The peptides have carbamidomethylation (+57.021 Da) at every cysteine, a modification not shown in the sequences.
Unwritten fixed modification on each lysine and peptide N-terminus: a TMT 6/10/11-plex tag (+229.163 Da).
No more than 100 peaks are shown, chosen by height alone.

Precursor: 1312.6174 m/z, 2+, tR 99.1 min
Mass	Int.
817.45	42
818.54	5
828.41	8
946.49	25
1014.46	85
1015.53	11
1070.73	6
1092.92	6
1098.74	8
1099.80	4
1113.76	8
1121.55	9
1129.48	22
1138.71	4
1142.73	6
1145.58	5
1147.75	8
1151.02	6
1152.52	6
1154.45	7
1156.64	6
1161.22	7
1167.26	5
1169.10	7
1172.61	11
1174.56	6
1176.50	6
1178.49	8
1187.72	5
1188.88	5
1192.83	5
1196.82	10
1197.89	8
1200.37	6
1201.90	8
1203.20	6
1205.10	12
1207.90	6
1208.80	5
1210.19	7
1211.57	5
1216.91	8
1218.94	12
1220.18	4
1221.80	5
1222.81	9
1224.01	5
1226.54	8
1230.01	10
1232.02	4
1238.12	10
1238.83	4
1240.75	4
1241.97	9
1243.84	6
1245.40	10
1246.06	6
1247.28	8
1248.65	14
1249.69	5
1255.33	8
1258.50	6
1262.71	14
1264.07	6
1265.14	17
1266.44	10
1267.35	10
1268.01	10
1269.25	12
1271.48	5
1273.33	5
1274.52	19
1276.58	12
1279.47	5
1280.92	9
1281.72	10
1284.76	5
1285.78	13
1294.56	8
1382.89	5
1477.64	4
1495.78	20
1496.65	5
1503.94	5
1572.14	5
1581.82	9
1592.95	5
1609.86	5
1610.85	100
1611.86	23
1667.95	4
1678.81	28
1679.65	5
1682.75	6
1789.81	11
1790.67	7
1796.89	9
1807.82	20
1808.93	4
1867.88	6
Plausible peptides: {"SGIGTGDEPGPQGLN(deam)GEAGPEDPSR": "90%"}
Mods: deamidation on N15
Formula: C105[13C]4H171N30[15N]O44
Error: +0.1 ppm
Matched intensity: 42%
From protein: Protein phosphatase 1G (Ppm1g, Q61074)
Protein positions: 173-197
Protein's organism: Mus musculus
Observed mass: 2623.220 Da
Order taken from the database: S1-D7, G10-L14, G19-R25
Fragment ions: b15 1610.85; y10 1014.46; b7 817.45; y17 1678.81; b8 946.49; b15 isotope 1611.86; y11 1129.48; y18 1807.82; b14 1495.78; y18-H2O 1789.81; y16 1581.82; b17 1796.89; y8 828.41; y18-H2O isotope 1790.67; b18 1867.88; y17 isotope 1679.65; b14 isotope 1496.65; b7 isotope 818.54; y18 isotope 1808.93; b16 1667.95

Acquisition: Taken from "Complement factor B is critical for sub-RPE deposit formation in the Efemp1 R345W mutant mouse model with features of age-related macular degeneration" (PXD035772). The sample was obtained from Mus musculus. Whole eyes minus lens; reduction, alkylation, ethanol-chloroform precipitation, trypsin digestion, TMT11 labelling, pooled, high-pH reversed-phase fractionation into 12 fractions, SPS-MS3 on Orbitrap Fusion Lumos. Digestion protease: trypsin. Peptides were fragmented with CID and the spectra were recorded on Orbitrap Fusion Lumos. Fragment m/z values are accurate only to about 0.5.